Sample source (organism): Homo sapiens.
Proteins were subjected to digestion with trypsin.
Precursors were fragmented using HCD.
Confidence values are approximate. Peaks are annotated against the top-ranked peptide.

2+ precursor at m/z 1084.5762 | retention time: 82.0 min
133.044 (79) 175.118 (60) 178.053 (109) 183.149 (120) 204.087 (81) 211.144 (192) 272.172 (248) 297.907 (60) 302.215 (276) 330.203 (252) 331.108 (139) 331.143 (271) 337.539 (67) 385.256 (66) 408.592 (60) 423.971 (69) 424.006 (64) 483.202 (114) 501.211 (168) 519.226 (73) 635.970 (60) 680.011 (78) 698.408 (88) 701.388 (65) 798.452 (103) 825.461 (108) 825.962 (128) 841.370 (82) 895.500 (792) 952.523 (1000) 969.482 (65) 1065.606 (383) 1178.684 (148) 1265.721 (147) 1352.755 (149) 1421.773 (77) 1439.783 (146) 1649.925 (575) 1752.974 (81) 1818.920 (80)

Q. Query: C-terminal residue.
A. Arginine, R.

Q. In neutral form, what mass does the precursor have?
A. 2167.138 Da, from (m/z − 1.00728) × 2.

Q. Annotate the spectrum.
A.
175.12 y1
272.17 y2
385.26 y3
701.39 y7
798.45 y8
895.50 y9
952.52 y10
1065.61 y11
1178.68 y12
1265.72 y13
1352.76 y14
1439.78 y15
1649.93 y17
825.46 y17(2+)
331.14 b3
519.23 b5
1421.77 y15-H2O
501.21 b5-H2O
183.15 PL-CO internal
211.14 PL internal
133.04 imm(C(cam))
825.96 y17(2+) iso1

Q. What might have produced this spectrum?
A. AVC(cam)STPLSSSLLGPPGTSALPR
Confidence in the match: 0.99